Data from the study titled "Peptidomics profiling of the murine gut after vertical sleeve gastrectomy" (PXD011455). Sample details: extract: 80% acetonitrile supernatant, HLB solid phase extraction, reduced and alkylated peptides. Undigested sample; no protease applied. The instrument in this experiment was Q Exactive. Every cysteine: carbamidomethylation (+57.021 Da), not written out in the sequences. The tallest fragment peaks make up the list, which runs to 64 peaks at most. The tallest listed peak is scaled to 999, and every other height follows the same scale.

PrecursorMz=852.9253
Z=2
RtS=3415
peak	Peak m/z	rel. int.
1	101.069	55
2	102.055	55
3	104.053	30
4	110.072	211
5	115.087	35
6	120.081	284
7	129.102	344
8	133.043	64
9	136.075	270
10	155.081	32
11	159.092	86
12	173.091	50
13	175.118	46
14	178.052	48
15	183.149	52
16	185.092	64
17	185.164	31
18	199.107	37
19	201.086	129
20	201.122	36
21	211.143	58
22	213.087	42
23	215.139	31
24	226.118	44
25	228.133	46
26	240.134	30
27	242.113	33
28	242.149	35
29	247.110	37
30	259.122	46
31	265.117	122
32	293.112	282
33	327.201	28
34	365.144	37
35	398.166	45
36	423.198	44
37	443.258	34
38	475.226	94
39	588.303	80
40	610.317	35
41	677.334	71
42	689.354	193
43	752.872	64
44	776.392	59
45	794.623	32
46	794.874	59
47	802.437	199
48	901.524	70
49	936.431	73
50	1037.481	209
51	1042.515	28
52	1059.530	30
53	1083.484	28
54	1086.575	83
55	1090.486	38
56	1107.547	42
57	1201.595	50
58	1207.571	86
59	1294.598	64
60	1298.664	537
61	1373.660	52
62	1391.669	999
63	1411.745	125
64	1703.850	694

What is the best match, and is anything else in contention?
EALPSGLTCVTTGWGR [almost certain]

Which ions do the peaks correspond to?
y1	175.118
y6	677.334
y8	936.431
y9	1037.481
y11	1207.571
y13	1391.669
y14^2	752.872
b2	201.086
y13-18	1373.660
a1	102.055
a2	173.091
internal-PSG	242.113
immonium C(cam)	133.043
immonium W	159.092

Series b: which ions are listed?
b2.

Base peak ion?
The signal at m/z 1391.669 is annotated y13: the last 13 residues (PSGLTCVTTGWGR), charge 1+.

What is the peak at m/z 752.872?
m/z: 752.872 | Ion: y14^2 | Description: the last 14 residues (LPSGLTCVTTGWGR), charge 2+